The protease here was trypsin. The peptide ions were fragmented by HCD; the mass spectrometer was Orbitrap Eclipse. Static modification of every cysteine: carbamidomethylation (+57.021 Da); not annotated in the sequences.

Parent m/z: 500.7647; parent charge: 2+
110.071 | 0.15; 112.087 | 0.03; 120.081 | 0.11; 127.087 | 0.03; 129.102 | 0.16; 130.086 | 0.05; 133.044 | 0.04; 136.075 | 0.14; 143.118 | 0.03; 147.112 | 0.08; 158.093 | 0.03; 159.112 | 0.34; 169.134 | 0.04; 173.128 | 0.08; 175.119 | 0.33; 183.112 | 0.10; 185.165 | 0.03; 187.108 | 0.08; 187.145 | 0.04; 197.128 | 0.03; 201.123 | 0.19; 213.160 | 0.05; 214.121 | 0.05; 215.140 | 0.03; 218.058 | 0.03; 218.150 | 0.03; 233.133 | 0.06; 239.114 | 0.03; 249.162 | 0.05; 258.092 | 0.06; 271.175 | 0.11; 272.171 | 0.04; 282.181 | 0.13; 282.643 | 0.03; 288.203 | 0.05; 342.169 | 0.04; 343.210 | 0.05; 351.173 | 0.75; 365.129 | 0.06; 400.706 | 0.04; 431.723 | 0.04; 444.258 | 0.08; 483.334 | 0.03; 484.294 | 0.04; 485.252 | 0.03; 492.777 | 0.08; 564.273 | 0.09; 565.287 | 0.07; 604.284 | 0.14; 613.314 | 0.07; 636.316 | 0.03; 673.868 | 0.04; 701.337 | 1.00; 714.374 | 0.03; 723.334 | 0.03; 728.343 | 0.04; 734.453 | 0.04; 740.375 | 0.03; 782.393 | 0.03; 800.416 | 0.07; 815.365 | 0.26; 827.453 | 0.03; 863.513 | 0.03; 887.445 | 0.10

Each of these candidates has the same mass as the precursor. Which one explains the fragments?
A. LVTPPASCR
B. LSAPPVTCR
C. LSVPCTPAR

Choose C, LSVPCTPAR. Match counts for b and y ions: 3 for A, 5 for B and 10 for C.

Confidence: near certain
Matched peaks: y6+ (701.337), y6++ (351.173), internal-SV-CO (159.112), y1+ (175.119), b2+ (201.123), y5+ (604.284), b3-H2O+ (282.181), b2-H2O+ (183.112), y8+ (887.445), a2+ (173.128), internal-SV (187.108), y4+ (444.258), y7+ (800.416), internal-PC (258.092), y3+ (343.210), y4-NH3++ (214.121), immonium C(cam) (133.044), internal-VP-CO (169.134), y7++ (400.706), y6-H2O++ (342.169), y7-H2O+ (782.393), y1-NH3+ (158.093), immonium R-NH3 (112.087), internal-VP (197.128)